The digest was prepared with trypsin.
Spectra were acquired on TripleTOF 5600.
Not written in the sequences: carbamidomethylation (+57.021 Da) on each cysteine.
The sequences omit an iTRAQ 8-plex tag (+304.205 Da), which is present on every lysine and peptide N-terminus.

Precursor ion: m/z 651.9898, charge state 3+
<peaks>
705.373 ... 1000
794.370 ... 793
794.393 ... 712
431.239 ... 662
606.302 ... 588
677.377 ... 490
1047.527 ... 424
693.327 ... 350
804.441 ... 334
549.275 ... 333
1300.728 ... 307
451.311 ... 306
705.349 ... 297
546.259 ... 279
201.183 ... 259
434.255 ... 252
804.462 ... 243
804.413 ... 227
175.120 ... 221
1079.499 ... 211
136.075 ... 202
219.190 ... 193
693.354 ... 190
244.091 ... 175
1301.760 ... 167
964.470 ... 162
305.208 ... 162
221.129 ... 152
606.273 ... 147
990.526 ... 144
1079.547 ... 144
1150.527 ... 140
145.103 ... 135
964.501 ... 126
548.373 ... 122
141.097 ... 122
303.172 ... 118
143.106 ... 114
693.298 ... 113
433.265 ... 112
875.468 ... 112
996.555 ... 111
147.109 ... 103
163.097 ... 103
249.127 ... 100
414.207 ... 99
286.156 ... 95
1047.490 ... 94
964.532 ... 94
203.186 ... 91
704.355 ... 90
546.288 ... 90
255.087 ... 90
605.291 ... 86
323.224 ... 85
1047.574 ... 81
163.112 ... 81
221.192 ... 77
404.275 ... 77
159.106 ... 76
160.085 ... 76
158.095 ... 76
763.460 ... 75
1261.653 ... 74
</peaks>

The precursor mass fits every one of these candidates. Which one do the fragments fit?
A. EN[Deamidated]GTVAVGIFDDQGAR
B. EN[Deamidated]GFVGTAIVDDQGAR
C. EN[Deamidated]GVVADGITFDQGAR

Candidate C: EN[Deamidated]GVVADGITFDQGAR.

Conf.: 0.99
Explained peaks: {"y1-NH3": 158.095, "y1": 175.120, "DQ internal": 244.091, "y3-NH3": 286.156, "y3": 303.172, "y4-NH3": 414.207, "y4": 431.239, "b1": 434.255, "y5": 546.259, "b2": 549.275, "b3": 606.302, "a4": 677.377, "y6": 693.327, "b4": 705.373, "y7": 794.370, "b5": 804.441, "b6": 875.468, "y9": 964.470, "b8": 1047.527, "y10": 1079.499, "y11": 1150.527, "b10": 1261.653}